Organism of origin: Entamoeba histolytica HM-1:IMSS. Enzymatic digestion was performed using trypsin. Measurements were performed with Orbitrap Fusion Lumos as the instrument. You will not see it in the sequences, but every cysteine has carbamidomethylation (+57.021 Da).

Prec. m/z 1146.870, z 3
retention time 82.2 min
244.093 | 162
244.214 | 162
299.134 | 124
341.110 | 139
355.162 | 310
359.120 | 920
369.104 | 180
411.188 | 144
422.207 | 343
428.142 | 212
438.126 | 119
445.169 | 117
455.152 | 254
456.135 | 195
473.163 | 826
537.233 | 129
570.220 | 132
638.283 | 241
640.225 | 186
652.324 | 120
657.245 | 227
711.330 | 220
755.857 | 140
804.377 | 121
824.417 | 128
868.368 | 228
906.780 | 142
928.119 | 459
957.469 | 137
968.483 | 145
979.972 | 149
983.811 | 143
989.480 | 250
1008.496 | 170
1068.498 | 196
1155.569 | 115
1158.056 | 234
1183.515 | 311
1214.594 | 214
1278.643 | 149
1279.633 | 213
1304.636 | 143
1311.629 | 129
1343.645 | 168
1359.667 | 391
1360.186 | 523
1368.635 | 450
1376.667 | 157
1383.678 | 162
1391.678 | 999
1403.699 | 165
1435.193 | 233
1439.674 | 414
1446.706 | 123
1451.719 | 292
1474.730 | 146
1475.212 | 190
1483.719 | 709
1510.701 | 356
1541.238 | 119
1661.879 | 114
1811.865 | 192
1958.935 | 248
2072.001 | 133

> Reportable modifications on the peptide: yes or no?
Yes, this peptide carries oxidation on M29.

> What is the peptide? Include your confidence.
NDENPSPEQLNEIFSTIAAGKDSITETDM[Oxidation]QK
Probability: 99%
Alternatives: n/a

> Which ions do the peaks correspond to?
244.093 is internal-EN; 299.134 is internal-NPS; 341.110 is b3-H2O; 355.162 is internal-PEQ; 359.120 is b3; 411.188 is internal-PSPE; 422.207 is y3; 445.169 is a4; 455.152 is b4-H2O; 456.135 is b4-NH3; 473.163 is b4; 537.233 is y4; 570.220 is b5; 638.283 is y5; 640.225 is b6-NH3; 657.245 is b6; 711.330 is y13-H2O++; 755.857 is y14++; 804.377 is y7-CH4SO; 868.368 is y7; 979.972 is y18++; 1068.498 is y9; 1158.056 is y21++; 1183.515 is y10; 1214.594 is y22++; 1278.643 is y23++; 1304.636 is y12-CH4SO; 1368.635 is y12; 1391.678 is y25++; 1435.193 is y26++; 1439.674 is y13; 1446.706 is y14-CH4SO; 1451.719 is y27-CH4SO++; 1474.730 is y27-H2O++; 1475.212 is y27-NH3++; 1483.719 is y27++; 1510.701 is y14; 1811.865 is y17; 1958.935 is y18; 2072.001 is y19

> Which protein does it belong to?
Calponin homology domain protein, putative (EHI_199000, C4LWU6), residues 558 to 588.